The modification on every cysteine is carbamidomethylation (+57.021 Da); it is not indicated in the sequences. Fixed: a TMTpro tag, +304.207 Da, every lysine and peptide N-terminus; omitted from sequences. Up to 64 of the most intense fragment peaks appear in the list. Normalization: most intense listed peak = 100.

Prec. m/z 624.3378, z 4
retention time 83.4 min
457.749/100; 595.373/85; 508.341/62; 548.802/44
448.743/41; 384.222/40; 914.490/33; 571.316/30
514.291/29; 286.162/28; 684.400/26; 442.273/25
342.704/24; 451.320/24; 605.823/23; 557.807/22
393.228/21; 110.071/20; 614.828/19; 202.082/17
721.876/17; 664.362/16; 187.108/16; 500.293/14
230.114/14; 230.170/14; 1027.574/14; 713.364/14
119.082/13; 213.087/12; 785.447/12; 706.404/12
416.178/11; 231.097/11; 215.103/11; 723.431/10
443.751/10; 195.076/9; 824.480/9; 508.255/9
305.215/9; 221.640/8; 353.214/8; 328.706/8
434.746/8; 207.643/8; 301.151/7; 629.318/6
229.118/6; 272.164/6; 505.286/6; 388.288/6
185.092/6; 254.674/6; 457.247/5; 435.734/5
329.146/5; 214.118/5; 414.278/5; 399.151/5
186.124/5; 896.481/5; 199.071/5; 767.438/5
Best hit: HELTEISNVDVETQSGK
Est. probability: 0.99
Next best: none in contention
Molecular formula: C94[13C]14H178N24[15N]4O38; Error: +0.5 ppm; Explained intensity: 88%; Organism: Homo sapiens; Residues whose order the peaks leave open: V11-E12
Identified fragments: y1 +K (451.320) | y2 +G (508.341) | y2++ (254.674) | y3 +S (595.373) | y4 +Q (723.431) | y5 +T (824.480) | b1 +H (442.273) | b1++ (221.640) | b2 +E (571.316) | b2++ (286.162) | b3 +L (684.400) | b3++ (342.704) | b4 +T (785.447) | b4++ (393.228) | b5 +E (914.490) | b5++ (457.749) | b6 +I (1027.574) | b6++ (514.291) | b7++ +S (557.807) | b8++ +N (614.828) | b9++ +V (664.362) | b10++ +D (721.876) | y4-NH3 (706.404) | y4-H2O++ (353.214) | b4-H2O (767.438) | b4-H2O++ (384.222) | b5-H2O (896.481) | b5-H2O++ (448.743) | b6-H2O++ (505.286) | b7-H2O++ (548.802) | b8-H2O++ (605.823) | b10-NH3++ (713.364) | a1 (414.278) | internal-NV-CO (186.124) | internal-VD-CO (187.108) | internal-SN (202.082) | internal-TE-H2O (213.087) | internal-NV (214.118) | internal-VD (215.103) | internal-VE (229.118) | internal-TQ (230.114) | internal-TE (231.097) | internal-SNV (301.151) | internal-NVD (329.146) | internal-SNVD (416.178) | imm H (110.071) | tag ion (305.215)

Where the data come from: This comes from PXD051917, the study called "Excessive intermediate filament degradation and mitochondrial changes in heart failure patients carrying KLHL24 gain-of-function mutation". Taxonomy: Homo sapiens. Protein digestion was performed with trypsin. Mass spectrometer Orbitrap Exploris 480, fragmentation HCD.